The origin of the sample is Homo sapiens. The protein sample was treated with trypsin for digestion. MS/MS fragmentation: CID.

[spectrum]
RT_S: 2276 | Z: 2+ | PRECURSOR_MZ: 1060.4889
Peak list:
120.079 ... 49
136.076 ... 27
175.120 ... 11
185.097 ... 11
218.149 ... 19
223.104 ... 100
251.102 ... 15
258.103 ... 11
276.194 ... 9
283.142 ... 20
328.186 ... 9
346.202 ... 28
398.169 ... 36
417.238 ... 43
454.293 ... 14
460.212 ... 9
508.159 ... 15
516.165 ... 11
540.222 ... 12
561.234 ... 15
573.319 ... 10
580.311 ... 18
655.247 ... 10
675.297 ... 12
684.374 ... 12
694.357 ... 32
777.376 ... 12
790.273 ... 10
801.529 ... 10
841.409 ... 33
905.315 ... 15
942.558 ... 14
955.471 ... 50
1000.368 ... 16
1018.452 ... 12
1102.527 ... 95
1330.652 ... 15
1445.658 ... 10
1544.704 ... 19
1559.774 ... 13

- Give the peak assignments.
  218.149 [y2 +AK]; 346.202 [y3 +Q]; 417.238 [y4 +A]; 580.311 [y5 +Y]; 694.357 [y6 +N]; 841.409 [y7 +F]; 955.471 [y8 +N]; 1102.527 [y9 +F]; 1330.652 [y11 +DI]; 1445.658 [y12 +D]; 251.102 [b2 +SY]; 398.169 [b3 +F]; 561.234 [b4 +Y]; 905.315 [b7 +NDD]; 223.104 [a2]; 120.079 [F immonium]; 136.076 [Y immonium]

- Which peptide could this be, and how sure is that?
  SYFYNDDIFNFNYAQAK (confidence 99%)

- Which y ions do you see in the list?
  y2, y3, y4, y5, y6, y7, y8, y9, y11 and y12.

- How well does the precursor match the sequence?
  Error +14.6 ppm vs. calculated m/z 1060.4734.